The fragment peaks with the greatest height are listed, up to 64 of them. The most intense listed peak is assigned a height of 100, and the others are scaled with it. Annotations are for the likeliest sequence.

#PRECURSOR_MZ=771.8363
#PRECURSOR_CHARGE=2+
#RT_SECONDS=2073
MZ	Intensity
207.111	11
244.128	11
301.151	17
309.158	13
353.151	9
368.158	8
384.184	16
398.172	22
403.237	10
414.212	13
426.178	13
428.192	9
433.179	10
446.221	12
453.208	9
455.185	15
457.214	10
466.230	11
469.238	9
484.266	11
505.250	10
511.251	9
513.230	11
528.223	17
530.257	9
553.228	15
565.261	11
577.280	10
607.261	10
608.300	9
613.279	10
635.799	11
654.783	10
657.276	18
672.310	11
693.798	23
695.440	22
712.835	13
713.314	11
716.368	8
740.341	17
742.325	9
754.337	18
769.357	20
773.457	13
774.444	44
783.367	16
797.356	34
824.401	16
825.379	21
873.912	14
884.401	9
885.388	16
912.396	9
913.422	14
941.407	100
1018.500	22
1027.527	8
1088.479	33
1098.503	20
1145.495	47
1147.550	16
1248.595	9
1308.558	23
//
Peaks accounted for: 740.34 -> y6+, 797.36 -> y7+, 941.41 -> y9+, 1088.48 -> y10+, 1145.50 -> y11+, 1308.56 -> y12+, 654.78 -> y12++, 398.17 -> b3+, 207.11 -> a2+, 368.16 -> internal FYG
Ranking:
- SFYGFGSGSNSYNR (confidence 0.99)
Modifications: none | Elemental formula: C68H91N19O23 | Share of listed intensity explained: 29% | Bond coverage: 6 of 13 | Measured neutral mass: 1541.658 Da

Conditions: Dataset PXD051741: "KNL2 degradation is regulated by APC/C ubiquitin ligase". Biological source: Arabidopsis thaliana. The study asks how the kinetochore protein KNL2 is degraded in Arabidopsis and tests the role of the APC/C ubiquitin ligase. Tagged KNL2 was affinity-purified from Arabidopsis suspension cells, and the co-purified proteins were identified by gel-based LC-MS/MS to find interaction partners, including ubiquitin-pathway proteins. The sample: extract: IgG bead affinity purification, in-gel tryptic digest. Peptides were generated by digestion with trypsin. Analysis was carried out on maXis.